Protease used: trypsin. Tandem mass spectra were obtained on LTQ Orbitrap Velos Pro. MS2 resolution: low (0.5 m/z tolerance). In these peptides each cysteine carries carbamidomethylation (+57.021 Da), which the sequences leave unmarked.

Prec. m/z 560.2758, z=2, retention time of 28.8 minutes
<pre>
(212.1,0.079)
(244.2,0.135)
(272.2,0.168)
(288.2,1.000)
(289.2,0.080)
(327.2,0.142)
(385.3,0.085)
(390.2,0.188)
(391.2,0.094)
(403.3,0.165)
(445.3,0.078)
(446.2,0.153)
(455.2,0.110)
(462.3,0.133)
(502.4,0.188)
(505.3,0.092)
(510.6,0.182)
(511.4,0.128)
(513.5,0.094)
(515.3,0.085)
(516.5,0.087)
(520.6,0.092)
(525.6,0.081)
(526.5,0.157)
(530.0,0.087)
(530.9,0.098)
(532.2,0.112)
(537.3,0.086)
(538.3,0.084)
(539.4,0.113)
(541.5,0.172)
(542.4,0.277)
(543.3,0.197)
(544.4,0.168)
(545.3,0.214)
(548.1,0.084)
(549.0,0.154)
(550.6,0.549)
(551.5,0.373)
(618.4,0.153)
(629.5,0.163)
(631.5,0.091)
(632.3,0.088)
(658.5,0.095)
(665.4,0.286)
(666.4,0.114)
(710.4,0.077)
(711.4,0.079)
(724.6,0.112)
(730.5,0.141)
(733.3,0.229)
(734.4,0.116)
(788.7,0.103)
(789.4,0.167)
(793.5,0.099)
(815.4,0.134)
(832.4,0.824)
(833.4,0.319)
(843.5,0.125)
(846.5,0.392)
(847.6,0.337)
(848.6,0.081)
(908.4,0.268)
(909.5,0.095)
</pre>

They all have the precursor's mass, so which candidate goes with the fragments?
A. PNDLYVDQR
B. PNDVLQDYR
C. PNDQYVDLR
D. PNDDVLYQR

Which one? C, PNDQYVDLR. Matched fragment ions of the b and y series: 5 for A, 6 for B, 12 for C and 6 for D.

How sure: almost certain, 99%
Assignments: b2 = 212.1; y2 = 288.2; b3 = 327.2; y3 = 403.3; b4 = 455.2; y4 = 502.4; y5 = 665.4; y5 M+1 = 666.4; y6 = 793.5; b7-NH3 = 815.4; b7 = 832.4; b7 M+1 = 833.4; y7 = 908.4; y7 M+1 = 909.5